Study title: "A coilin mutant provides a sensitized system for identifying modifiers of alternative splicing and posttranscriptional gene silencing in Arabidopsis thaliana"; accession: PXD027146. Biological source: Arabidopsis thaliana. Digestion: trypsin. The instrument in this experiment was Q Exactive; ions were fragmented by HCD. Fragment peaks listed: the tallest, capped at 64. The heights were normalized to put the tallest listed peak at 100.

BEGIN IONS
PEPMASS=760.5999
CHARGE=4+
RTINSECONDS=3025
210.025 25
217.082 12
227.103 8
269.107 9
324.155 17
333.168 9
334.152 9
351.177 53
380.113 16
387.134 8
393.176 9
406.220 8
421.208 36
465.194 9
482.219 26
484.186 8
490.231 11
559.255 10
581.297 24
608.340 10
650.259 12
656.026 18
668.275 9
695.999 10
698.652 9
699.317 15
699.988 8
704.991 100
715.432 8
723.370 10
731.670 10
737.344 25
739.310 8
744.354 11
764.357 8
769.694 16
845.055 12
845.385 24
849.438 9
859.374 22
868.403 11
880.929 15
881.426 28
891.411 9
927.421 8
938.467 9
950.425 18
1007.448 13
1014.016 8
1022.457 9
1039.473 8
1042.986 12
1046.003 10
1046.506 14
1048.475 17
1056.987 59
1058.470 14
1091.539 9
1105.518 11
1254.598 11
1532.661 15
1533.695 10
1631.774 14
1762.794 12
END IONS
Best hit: VNHMVYDYC(cam)TDKSRFPVPPPEC(cam)SAGI, 90%
Elemental formula: C133H199N35O41S3 | Calculated mass: 3038.3725 Da | Mass error: -0.7 ppm | Explained intensity: 58% | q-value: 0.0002 | Residues whose order the peaks leave open: V1-H3, C9-P16, P20-E21, C22-I26
Matched peaks:
- 217.08: int. TD
- 227.10: int. PE
- 269.11: int. HM
- 324.16: int. PPE
- 333.17: b3-18
- 334.15: b3-17
- 351.18: b3
- 387.13: int. PEC(cam)
- 421.21: int. PPPE
- 465.19: b4-17
- 482.22: b4
- 484.19: int. PPEC(cam)
- 581.30: b5
- 668.28: int. PPPEC(cam)S
- 704.99: b17^3+
- 737.34: b18^3+
- 744.35: b6
- 769.69: b19^3+
- 845.06: b21^3+
- 845.39: b21^3+ iso1
- 859.37: b7
- 927.42: y9
- 950.43: b15-17^2+
- 1007.45: b16^2+
- 1022.46: b8
- 1048.48: b17-17^2+
- 1056.99: b17^2+
- 1105.52: b18^2+